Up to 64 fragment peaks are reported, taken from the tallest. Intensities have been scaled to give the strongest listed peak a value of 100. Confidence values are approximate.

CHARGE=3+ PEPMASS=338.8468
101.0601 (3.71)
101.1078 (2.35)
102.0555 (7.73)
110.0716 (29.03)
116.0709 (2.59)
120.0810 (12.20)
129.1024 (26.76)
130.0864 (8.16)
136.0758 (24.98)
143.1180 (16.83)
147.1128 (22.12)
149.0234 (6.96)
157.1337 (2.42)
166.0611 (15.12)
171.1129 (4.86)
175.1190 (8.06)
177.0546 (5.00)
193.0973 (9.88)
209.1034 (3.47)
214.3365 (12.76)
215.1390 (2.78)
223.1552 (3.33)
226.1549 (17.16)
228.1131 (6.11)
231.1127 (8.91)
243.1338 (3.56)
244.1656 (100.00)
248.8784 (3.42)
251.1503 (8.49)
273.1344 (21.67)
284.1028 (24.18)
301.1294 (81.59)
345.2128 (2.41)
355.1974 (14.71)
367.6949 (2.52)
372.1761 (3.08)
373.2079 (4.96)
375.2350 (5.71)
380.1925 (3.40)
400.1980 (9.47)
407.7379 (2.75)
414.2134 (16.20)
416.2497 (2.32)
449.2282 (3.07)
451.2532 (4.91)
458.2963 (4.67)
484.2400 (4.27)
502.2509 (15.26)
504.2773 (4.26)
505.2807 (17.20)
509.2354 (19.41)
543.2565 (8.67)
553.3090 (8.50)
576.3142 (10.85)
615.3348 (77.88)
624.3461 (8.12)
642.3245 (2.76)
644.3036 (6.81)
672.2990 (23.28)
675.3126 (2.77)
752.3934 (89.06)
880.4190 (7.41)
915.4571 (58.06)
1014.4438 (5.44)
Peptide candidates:
- VYHLEEPK 99%
Calculated monoisotopic mass: 1013.5182 Da
Share of listed intensity explained: 72%
Protein match: Ribosomal oxygenase 1 (RIOX1, Q9H6W3)
Taxon: Homo sapiens
Residues the ladder does not order: none
Peak identities: y1 (147.1128), y2 (244.1656), y3 (373.2079), y4 (502.2509), y5 (615.3348), y6 (752.3934), y7 (915.4571), b3 (400.1980), b5 (642.3245), y1-H2O (129.1024), y1-NH3 (130.0864), y2-H2O (226.1549), y3-H2O (355.1974), y4-H2O (484.2400), y6-H2O^2 (367.6949), y7-H2O^2 (449.2282), int(LE-CO) (215.1390), int(HL-CO) (223.1552), int(LE) (243.1338), int(HL) (251.1503), int(YH-CO) (273.1344), int(YH) (301.1294), int(LEE) (372.1761), int(HLE) (380.1925), int(YHL) (414.2134), int(HLEE) (509.2354), int(YHLE) (543.2565), K immonium (101.1078), E immonium (102.0555), H immonium (110.0716), Y immonium (136.0758)

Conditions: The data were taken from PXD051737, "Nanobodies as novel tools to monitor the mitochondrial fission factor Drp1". The sample was obtained from Homo sapiens. Sample details: strain: HEK293; material: cell lysate pull-down (bound fraction); extract: nanotrap immunoprecipitation. The proteins had been digested by trypsin. Acquisition was done on Q Exactive HF. Fragments with a clear isotope pattern were recalculated as singly charged ions.